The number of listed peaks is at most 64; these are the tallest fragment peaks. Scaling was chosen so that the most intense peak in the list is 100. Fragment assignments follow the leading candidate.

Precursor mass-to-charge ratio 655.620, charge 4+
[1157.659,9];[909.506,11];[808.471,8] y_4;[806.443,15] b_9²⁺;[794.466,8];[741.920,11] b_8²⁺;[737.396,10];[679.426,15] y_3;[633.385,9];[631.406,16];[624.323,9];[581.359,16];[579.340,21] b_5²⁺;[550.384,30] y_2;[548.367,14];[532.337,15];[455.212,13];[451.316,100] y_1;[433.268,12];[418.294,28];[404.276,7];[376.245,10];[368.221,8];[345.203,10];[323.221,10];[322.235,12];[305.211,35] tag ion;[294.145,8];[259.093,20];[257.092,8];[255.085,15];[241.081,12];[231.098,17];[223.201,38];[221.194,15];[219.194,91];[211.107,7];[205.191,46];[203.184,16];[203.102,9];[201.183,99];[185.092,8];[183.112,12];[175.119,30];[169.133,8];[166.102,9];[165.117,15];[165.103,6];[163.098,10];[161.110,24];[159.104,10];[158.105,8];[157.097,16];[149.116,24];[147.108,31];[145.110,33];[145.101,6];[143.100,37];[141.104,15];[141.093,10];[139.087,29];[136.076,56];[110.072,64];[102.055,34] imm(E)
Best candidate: [+304.2054]-FK[+304.2054]GTDPVEEVTEEVK[+304.2054], probability 99%
Mods: an iTRAQ 8-plex tag on the N-terminus, an iTRAQ 8-plex tag on K2 and an iTRAQ 8-plex tag on K15
Explained intensity: 20%
Cleavages seen: 7 of 14
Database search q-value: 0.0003
Protein match: peptidylprolyl isomerase (A0A3Q1G2M2)
Residues: 71-85
Order not fixed by the main ion series: F1-D5, P6-E8, V10-T11

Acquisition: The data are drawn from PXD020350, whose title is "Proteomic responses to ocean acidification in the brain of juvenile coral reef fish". Species of origin: Acanthochromis polyacanthus. Recorded for this sample: material: whole brain; time: juvenile, 5 weeks old; extract: protein, tryptic peptides, SCX fractionated; mixed channels: control and elevated CO2 (short-term, long-term, inter-generational) for sensitive and tolerant parental phenotypes. Digestion of the proteins employed trypsin. Instrument = Q Exactive HF.